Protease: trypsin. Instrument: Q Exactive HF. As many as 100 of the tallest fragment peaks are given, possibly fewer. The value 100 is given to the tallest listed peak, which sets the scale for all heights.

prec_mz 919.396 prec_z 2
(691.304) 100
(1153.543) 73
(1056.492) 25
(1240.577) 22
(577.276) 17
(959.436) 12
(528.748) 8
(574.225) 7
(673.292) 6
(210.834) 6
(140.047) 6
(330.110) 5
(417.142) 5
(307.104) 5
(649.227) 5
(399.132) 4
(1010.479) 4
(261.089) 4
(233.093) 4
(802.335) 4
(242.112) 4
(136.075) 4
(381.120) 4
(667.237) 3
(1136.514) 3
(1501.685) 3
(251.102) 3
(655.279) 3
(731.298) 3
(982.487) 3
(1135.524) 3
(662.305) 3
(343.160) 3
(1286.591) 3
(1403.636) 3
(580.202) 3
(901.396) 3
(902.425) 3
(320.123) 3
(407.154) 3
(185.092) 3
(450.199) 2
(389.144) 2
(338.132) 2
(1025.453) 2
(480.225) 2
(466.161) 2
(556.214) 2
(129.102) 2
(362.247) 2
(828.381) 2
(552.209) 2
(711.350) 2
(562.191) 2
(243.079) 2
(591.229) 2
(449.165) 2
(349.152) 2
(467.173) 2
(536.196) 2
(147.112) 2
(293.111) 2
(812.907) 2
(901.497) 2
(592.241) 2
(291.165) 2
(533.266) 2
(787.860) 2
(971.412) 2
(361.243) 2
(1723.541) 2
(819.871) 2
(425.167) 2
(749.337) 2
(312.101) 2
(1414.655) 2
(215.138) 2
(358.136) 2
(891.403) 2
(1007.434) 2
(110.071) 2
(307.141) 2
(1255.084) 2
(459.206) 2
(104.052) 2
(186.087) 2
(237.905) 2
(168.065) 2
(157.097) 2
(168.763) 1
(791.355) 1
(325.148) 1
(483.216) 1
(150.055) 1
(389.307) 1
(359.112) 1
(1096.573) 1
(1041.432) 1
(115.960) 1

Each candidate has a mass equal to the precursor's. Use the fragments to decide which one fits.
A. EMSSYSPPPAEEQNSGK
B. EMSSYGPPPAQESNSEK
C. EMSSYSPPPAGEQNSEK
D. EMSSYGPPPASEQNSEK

Best fit: A
Counting the matched b and y ions gives 14 for A, 4 for B, 11 for C and 4 for D.

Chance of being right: 0.99
Matched peaks: 104.052 immonium M | 129.102 y1-H2O | 136.075 immonium Y | 147.112 y1 | 157.097 internal-SP-CO | 185.092 internal-SP | 233.093 a2 | 243.079 b2-H2O | 251.102 internal-SY | 261.089 b2 | 291.165 y3 | 320.123 a3 | 330.110 b3-H2O | 338.132 internal-SSY | 417.142 b4-H2O | 425.167 internal-SSYS | 480.225 y9^2+ | 528.748 y10^2+ | 533.266 y5 | 577.276 y11^2+ | 580.202 b5-H2O | 662.305 y6 | 667.237 b6-H2O | 791.355 y7 | 959.436 y9 | 1056.492 y10 | 1135.524 y11-H2O | 1136.514 y11-NH3 | 1153.543 y11 | 1240.577 y12 | 1403.636 y13